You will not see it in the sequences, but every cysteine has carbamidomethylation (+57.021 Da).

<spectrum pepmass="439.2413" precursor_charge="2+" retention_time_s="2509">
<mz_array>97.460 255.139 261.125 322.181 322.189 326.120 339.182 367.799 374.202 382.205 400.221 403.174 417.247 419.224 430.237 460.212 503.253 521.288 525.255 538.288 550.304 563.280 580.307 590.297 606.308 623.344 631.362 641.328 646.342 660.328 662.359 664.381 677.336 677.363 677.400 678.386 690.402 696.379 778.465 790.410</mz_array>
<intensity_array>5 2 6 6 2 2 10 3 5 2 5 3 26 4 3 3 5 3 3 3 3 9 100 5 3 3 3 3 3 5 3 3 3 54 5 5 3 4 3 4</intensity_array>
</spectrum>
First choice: VTPYLER
Certainty: likely
Observed mass: 876.468 Da
Marked peaks:
261.125 → PY internal
339.182 → y5++
400.221 → y3-NH3
417.247 → y3
430.237 → p-H2O++
503.253 → PYLE internal
563.280 → y4-NH3
580.307 → y4
660.328 → y5-NH3
677.363 → y5

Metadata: Taxonomy: Schizosaccharomyces pombe 927. The sample: material: mitochondria; extract: anti-cMyc immunoprecipitate. Proteins were digested with trypsin. MS/MS acquired on timsTOF Pro.